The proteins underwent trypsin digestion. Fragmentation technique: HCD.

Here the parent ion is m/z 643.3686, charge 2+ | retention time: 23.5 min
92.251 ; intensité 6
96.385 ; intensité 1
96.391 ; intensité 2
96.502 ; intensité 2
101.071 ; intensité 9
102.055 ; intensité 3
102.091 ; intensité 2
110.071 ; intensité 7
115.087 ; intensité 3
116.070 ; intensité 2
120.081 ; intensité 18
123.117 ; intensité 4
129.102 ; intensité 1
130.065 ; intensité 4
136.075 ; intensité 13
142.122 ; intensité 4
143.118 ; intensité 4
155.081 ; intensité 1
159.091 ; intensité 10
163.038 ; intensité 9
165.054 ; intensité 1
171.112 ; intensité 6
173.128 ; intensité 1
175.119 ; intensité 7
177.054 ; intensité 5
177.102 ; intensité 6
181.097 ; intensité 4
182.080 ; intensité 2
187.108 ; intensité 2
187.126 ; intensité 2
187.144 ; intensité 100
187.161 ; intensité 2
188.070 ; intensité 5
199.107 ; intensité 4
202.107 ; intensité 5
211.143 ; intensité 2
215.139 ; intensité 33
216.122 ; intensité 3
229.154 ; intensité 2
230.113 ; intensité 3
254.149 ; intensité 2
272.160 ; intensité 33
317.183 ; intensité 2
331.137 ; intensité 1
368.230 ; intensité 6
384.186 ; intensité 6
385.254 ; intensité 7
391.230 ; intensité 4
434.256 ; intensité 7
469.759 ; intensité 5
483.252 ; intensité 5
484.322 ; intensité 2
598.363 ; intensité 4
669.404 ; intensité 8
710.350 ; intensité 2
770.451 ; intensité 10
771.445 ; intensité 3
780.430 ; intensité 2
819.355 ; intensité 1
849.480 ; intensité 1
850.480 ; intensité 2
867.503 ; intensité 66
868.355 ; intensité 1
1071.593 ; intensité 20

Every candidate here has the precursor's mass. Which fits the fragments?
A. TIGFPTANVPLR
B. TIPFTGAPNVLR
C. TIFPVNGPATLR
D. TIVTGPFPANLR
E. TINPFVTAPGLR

Answer: A

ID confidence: 99%
Peaks accounted for: y1 = 175.119; y3 = 385.254; y4 = 484.322; y5 = 598.363; y6 = 669.404; y7 = 770.451; y8 = 867.503; y8(2+) = 434.256; y10 = 1071.593; b2 = 215.139; b3 = 272.160; y3-NH3 = 368.230; y8-NH3 = 850.480; b3-H2O = 254.149; a2 = 187.144; int IG-CO = 143.118; int IG = 171.112; int PT-H2O = 181.097; int PT = 199.107; int PL = 211.143; int PTAN = 384.186; int PTANV = 483.252; imm F = 120.081